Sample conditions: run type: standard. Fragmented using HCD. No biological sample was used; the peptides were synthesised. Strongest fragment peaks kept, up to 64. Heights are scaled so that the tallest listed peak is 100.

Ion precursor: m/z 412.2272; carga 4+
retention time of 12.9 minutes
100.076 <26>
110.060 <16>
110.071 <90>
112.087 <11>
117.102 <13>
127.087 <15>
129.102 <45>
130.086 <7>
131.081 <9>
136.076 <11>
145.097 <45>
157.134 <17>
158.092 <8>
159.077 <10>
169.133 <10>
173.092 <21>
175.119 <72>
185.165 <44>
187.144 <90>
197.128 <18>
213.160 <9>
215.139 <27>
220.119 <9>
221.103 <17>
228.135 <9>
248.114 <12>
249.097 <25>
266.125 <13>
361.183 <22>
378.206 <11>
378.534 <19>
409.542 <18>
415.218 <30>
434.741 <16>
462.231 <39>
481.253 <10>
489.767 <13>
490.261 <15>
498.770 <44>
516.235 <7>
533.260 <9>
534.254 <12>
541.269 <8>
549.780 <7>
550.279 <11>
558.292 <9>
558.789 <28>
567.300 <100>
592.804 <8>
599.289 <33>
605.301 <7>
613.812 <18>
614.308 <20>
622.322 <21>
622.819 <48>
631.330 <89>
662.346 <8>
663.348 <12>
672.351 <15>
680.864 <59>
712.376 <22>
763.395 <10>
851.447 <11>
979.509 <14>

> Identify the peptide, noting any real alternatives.
ATLVQHQRIHTGER (very strong, 99%)

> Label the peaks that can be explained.
ion	m/z
imm(H)	110.071
imm(R-NH3)	112.087
int. TG-CO	131.081
a2	145.097
y1-NH3	158.092
int. TG	159.077
b2	173.092
y1	175.119
int. LV-CO	185.165
int. TL-CO	187.144
int. TL-H2O	197.128
int. LV	213.160
int. TL	215.139
int. VQ	228.135
int. QH	266.125
y3	361.183
y9 3+	378.534
y7 2+	434.741
y4	462.231
y8-H2O 2+	489.767
y8-NH3 2+	490.261
y8 2+	498.770
y9-H2O 2+	558.292
y9-NH3 2+	558.789
y9 2+	567.300
y5	599.289
y10-H2O 2+	622.322
y10-NH3 2+	622.819
y10 2+	631.330
y11-NH3 2+	672.351
y11 2+	680.864
y6	712.376
y7-NH3	851.447
y8-NH3	979.509

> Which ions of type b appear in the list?
b2.